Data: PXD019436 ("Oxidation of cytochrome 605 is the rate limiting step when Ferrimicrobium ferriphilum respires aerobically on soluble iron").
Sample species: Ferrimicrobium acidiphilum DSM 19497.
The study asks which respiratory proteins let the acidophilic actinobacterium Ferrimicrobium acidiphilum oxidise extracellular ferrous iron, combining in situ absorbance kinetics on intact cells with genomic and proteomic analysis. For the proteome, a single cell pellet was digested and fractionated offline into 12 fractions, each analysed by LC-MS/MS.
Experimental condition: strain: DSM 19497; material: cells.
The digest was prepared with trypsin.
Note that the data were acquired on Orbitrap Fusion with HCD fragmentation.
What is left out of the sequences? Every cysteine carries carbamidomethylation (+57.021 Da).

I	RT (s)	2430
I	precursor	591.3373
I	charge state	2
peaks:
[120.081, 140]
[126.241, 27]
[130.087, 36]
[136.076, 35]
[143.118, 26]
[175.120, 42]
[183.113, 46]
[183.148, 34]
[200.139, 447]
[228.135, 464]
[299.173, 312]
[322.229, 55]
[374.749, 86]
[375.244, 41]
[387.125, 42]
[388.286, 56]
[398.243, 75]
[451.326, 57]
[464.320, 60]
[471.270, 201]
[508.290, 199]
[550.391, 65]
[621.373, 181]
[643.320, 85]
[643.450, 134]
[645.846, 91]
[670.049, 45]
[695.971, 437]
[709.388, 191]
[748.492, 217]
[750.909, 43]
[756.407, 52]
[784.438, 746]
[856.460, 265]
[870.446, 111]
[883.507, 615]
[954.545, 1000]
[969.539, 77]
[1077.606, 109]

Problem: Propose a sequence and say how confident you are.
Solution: NLAVYIGYLR
Posterior probability: 99%
Close rivals: none in contention

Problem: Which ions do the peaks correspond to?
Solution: 136.08 imm(Y) | 175.12 y1 | 200.14 a2 | 228.14 b2 | 299.17 b3 | 398.24 b4 | 508.29 y4 | 621.37 y5 | 784.44 y6 | 883.51 y7 | 954.55 y8

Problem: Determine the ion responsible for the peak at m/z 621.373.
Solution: You are looking at y5 at m/z 621.373, which corresponds to the last 5 residues (IGYLR), charge 1+.